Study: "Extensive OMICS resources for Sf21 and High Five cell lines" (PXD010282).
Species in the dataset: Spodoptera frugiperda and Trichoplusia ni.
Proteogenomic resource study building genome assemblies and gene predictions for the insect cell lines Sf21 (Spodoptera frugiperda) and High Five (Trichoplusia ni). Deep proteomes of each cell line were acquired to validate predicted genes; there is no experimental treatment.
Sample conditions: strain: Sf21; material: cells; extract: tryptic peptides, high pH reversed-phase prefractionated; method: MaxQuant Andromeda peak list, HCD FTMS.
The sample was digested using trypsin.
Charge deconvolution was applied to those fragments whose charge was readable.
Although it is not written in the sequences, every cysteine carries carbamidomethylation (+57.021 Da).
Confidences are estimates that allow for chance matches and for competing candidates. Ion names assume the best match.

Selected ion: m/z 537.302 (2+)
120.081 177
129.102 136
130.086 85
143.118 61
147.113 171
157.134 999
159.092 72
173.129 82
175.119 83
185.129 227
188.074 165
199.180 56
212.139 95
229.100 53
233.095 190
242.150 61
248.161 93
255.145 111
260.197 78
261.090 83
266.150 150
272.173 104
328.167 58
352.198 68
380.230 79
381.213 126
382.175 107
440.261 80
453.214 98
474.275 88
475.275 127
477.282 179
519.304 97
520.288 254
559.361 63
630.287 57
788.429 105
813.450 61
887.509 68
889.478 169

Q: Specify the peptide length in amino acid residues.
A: It contains 10 residues.

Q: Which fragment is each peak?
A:
- y1, 147.113
- y2, 260.197
- y4, 559.361
- y7, 788.429
- y8, 889.478
- b2, 185.129
- y1-18, 129.102
- y1-17, 130.086
- a2, 157.134
- immonium W, 159.092

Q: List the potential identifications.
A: AITGGDWLLK
Reliability: near certain

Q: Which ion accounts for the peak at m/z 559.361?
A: Assignment for m/z 559.361: y4, i.e. the last 4 residues (WLLK), charge 1+.